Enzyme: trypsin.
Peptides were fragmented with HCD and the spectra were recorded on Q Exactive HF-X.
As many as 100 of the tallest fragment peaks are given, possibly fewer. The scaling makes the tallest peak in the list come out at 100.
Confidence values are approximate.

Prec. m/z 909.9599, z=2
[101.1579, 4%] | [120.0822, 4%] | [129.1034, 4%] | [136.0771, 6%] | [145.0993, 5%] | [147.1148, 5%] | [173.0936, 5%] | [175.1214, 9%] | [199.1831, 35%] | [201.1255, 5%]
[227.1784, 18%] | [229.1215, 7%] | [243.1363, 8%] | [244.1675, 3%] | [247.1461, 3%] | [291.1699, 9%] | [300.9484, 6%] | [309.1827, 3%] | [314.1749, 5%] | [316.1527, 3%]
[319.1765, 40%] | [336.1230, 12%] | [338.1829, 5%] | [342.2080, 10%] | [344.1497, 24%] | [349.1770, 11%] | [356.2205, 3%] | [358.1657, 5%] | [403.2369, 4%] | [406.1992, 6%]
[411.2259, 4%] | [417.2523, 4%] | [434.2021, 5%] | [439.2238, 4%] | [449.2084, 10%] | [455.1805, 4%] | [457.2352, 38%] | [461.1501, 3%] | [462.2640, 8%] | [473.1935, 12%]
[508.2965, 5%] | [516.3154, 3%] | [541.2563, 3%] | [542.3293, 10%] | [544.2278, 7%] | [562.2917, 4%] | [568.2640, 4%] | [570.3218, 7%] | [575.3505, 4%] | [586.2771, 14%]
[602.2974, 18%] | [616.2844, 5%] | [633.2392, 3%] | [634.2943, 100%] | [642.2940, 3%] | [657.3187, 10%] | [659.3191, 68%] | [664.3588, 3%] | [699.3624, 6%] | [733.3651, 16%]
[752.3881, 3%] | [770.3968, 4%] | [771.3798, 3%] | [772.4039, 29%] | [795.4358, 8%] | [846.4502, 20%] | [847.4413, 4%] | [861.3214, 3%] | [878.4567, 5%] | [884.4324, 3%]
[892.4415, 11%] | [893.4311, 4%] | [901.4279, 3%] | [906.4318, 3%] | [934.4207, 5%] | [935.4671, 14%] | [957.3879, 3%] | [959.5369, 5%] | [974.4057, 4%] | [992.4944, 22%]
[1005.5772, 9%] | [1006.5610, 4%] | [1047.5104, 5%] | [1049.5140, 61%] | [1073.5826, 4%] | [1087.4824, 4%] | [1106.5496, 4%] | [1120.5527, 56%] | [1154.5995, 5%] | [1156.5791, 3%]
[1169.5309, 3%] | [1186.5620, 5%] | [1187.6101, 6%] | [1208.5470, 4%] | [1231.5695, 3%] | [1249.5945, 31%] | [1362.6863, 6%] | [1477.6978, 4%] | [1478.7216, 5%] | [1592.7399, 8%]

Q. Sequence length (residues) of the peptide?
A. The peptide has 18 residues.

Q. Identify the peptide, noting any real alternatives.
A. {"LIDDLEAGGYIGPADGSR": "99%"}

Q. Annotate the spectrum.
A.
175.1214  y1
319.1765  y3
434.2021  y4
602.2974  y6
659.3191  y7
772.4039  y8
935.4671  y9
992.4944  y10
1049.5140  y11
1120.5527  y12
1249.5945  y13
1362.6863  y14
1477.6978  y15
1592.7399  y16
227.1784  b2
342.2080  b3
457.2352  b4
570.3218  b5
699.3624  b6
770.3968  b7
1047.5104  b10
642.2940  y7-NH3
439.2238  b4-H2O
752.3881  b7-H2O
199.1831  a2
542.3293  a5
201.1255  ID-CO internal
229.1215  ID internal
243.1363  LE internal
314.1749  LEA internal
344.1497  IDD internal
358.1657  DLE internal
473.1935  DDLE internal
136.0771  immonium Y

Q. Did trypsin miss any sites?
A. Zero.